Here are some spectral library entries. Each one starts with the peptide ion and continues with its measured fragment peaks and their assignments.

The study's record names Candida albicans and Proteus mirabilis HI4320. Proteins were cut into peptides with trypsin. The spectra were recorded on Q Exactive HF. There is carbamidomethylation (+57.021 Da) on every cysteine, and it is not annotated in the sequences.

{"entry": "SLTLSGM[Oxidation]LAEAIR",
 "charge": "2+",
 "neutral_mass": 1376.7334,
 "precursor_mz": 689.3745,
 "productMz": [120.081,129.066,129.102,135.946,136.076,156.749,158.093,173.129,175.119,187.144,191.118,201.088,201.124,205.098,215.139,219.113,219.150,232.140,246.169,247.145,256.165,259.092,276.134,284.161,302.171,318.181,319.175,359.238,431.123,432.258,473.280,488.285,559.322,561.297,672.404,674.382,773.447,812.464,813.441,876.449,899.487,902.490,963.500,964.485,1012.582,1031.530,1102.031,1113.619,1159.580],
 "rel": [100.0,7.6,9.8,8.7,12.9,8.0,8.1,73.3,49.3,42.1,48.4,14.1,42.2,13.9,17.3,22.9,9.6,10.1,7.2,9.5,7.1,10.0,35.5,33.5,19.4,8.9,12.1,9.6,6.7,19.7,8.8,14.7,11.9,23.5,10.7,39.6,31.8,31.4,22.8,10.2,55.7,16.9,24.0,12.6,9.9,18.9,7.9,15.4,34.5],
 "label": ["","","","","","","y1-NH3","a2","y1","","","","b2","","","","","","","","","","","b3-H2O","b3","","","y3","","","","y4","y5","","y6","","","y8-CH4SO","","y8","","","y9","","y10-CH4SO","","","",""]}
Confidence in the match: firm, 99%

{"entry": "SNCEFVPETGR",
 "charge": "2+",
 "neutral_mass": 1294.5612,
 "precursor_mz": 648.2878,
 "productMz": [120.081,129.102,130.086,133.043,136.062,136.075,141.102,147.113,152.057,155.081,155.118,158.092,169.097,169.134,175.119,183.113,183.149,185.056,186.124,197.129,199.108,200.140,202.082,204.133,212.103,227.102,228.133,231.122,235.119,254.077,258.144,262.086,266.124,267.116,271.104,275.171,282.180,285.156,290.080,297.191,306.048,316.174,325.186,333.188,355.126,359.189,362.113,375.224,383.120,390.196,394.220,400.147,424.259,437.152,503.284,542.256,553.298,559.283,658.350,699.408,718.431,805.423,934.463,1094.491],
 "rel": [10.2,60.4,25.2,19.3,22.9,11.5,21.1,27.8,31.2,6.0,10.7,6.5,16.8,16.9,19.5,8.2,9.4,8.2,8.4,8.9,6.4,35.1,22.6,10.0,14.8,7.6,15.2,10.5,19.3,10.1,5.9,6.2,5.8,17.9,9.8,13.3,7.5,6.1,20.3,16.6,6.1,16.0,16.2,14.3,6.8,6.3,13.1,8.6,10.8,9.3,11.2,7.1,6.9,13.6,6.7,7.8,6.6,100.0,21.4,23.4,7.1,31.2,14.6,6.5],
 "label": ["imm. F","","","imm. C(cam)","","","","","","","","y1-NH3","","","y1","","","b2-NH3","","","","","b2","","","","","","","","","","","","","","","","","","","","","y3","","","b3","","","","","","","internal CEF","","y5-NH3","","y5","y6","","","y7","y8","y9"]}
Confidence in the match: firm, 99%

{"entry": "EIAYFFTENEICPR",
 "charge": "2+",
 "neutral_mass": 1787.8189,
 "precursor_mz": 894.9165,
 "productMz": [120.081,129.066,129.102,136.076,169.133,170.118,175.119,182.081,197.128,204.135,207.113,215.139,216.313,225.124,231.114,235.108,243.134,244.093,249.123,255.145,267.150,268.166,272.172,275.172,277.119,283.144,284.159,295.144,296.161,311.140,314.171,317.185,345.181,348.192,357.175,373.134,378.176,382.177,390.203,415.175,416.217,431.227,432.202,449.237,459.222,474.184,545.286,621.249,674.331,771.346,788.372,899.407,917.413,974.430,1018.462,1135.675,1147.513,1148.506,1165.531,1294.596,1295.576,1312.598,1475.658,1546.687],
 "rel": [48.6,9.9,4.5,100.0,3.7,7.9,16.7,3.7,23.4,3.8,22.4,96.9,3.8,14.7,3.6,15.3,56.5,5.4,6.5,16.9,10.0,8.9,35.2,5.3,10.6,22.8,4.2,7.7,29.4,10.8,45.7,6.5,6.1,4.2,3.7,3.7,4.9,12.7,5.2,18.1,6.8,9.7,34.7,5.0,8.3,5.4,31.1,4.7,10.5,4.8,36.3,5.2,27.2,5.2,51.6,4.3,5.2,6.1,69.7,4.3,4.6,54.5,16.9,12.2],
 "label": ["imm. F","","","imm. Y","","","y1","","","","internal AY-CO","a2","","b2-H2O","internal FT-H2O","internal AY","b2","internal EN","internal FT","y2-NH3","internal FF-CO","","y2","","","internal YF-CO","","internal FF","b3-H2O","internal YF","b3","","","internal IAY","internal NEI","internal ENE","","internal AYF","","y3-NH3","","","y3","","b4-H2O","internal TENE","y4","","y5","y6-NH3","y6","y7-H2O","y7","","y8","","y9-H2O","y9-NH3","y9","y10-H2O","y10-NH3","y10","y11","y12"]}
Confidence in the match: firm, 99%

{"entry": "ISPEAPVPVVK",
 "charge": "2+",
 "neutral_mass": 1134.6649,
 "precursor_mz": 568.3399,
 "productMz": [120.081,127.087,129.102,130.087,136.076,145.097,147.113,155.081,156.077,157.097,169.134,173.092,173.129,175.120,177.102,183.113,185.092,197.129,199.108,199.180,201.124,205.097,207.112,226.155,227.103,228.171,229.118,235.109,244.130,244.165,245.130,246.181,249.159,253.130,268.165,294.181,296.196,298.140,301.187,314.134,353.181,355.159,367.172,379.199,388.220,392.180,393.250,442.302,463.218,466.267,494.261,501.303,541.372,587.252,616.331,638.426,670.292,690.377,709.462,729.415,767.350,838.506,892.477,963.510],
 "rel": [22.2,6.1,28.6,19.7,53.8,88.7,23.7,4.9,7.5,6.6,24.4,74.8,18.5,12.5,5.7,5.1,7.3,36.2,52.1,7.3,12.3,6.8,17.1,8.5,58.0,4.4,5.1,9.4,22.9,22.2,4.4,27.5,10.7,5.2,6.8,5.3,22.5,38.1,29.0,7.9,4.6,4.4,4.9,4.9,30.4,5.9,11.8,100.0,5.7,4.8,19.8,22.6,5.5,6.0,29.5,34.6,4.4,4.5,27.6,30.0,4.6,13.6,18.0,14.8],
 "label": ["","","y1-H2O","y1-NH3","","","y1","","","","","","a2","","","b2-H2O","","","","","b2","","","","","y2-H2O","","","","","","y2","","","internal APV","internal PVP","internal VPV","internal PEA","","internal SPE","","","","","","","internal PVPV","y4","","","internal PEAPV","","y5","","","y6","","","y7","","","y8","",""]}
Confidence in the match: firm, 99%

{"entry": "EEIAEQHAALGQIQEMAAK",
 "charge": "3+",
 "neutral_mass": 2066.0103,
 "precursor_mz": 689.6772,
 "productMz": [120.081,121.087,129.065,129.102,130.086,130.202,136.076,147.113,152.056,167.081,175.119,186.086,187.143,195.076,197.128,199.180,209.103,213.087,215.138,216.524,218.149,231.096,241.082,247.132,249.096,258.110,259.092,289.185,306.186,326.169,354.166,395.168,420.226,425.203,504.247,531.244,537.237,549.268,608.273,611.264,612.179,650.323,660.304,677.328,721.359,790.413,819.366,826.583,834.430,890.402,891.423,961.423,1078.242,1088.579,1610.532,1742.751],
 "rel": [64.3,19.7,56.1,100.0,41.5,20.4,43.8,99.0,30.8,33.7,51.3,32.3,20.0,49.3,40.4,42.1,24.0,33.4,35.4,57.0,54.2,99.6,67.3,22.9,29.6,29.1,96.3,57.4,20.6,23.0,55.2,27.0,58.5,26.1,21.9,21.1,45.0,37.3,27.9,26.2,22.3,27.7,42.4,56.1,50.3,55.6,31.8,23.7,26.3,50.1,28.7,40.6,22.7,36.3,22.9,26.3],
 "label": ["","","","y1-H2O","y1-NH3","","","y1","","","","internal GQ","","","","","internal HA","","","","y2","a2","b2-H2O","","","internal EQ","b2","y3","","","b3-H2O","internal EQH","y4","b4-H2O","","","","y5","","","","","y6-NH3","y6","","y7","b7-H2O","","","b8-H2O","","","","y10","",""]}
Confidence in the match: firm, 99%

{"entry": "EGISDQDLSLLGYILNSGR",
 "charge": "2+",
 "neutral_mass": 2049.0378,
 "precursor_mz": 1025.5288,
 "productMz": [120.081,129.102,129.713,136.076,143.118,158.092,169.060,173.128,175.119,187.071,199.181,201.124,203.065,212.101,218.489,228.133,232.140,244.092,249.158,254.147,270.180,279.135,282.145,300.155,302.804,302.840,319.172,369.177,394.185,426.203,429.130,433.215,446.151,474.268,546.298,659.383,822.447,862.432,879.467,992.552,1105.630,1192.674,1305.762,1306.747,1420.766,1421.751,1548.827],
 "rel": [51.2,22.2,10.5,62.3,16.1,14.9,15.0,12.5,42.2,20.8,15.3,30.3,20.9,13.5,17.1,15.6,15.2,48.4,19.1,28.7,12.5,25.1,29.0,25.5,19.8,16.5,24.4,29.1,11.6,12.5,14.6,23.9,38.4,18.6,55.5,42.7,22.2,16.8,100.0,83.0,36.6,65.4,26.2,27.0,20.6,34.7,18.6],
 "label": ["","","","imm. Y","","y1-NH3","b2-H2O","internal IS-CO","y1","b2","","internal IS","internal SD","","","internal LN","y2","internal DQ","","","","","b3-H2O","b3","","","y3","b4-H2O","","","","y4","internal SDQD","","y5","y6","y7","y8-NH3","y8","y9","y10","y11","y12","","y13","","y14"]}
Confidence in the match: firm, 99%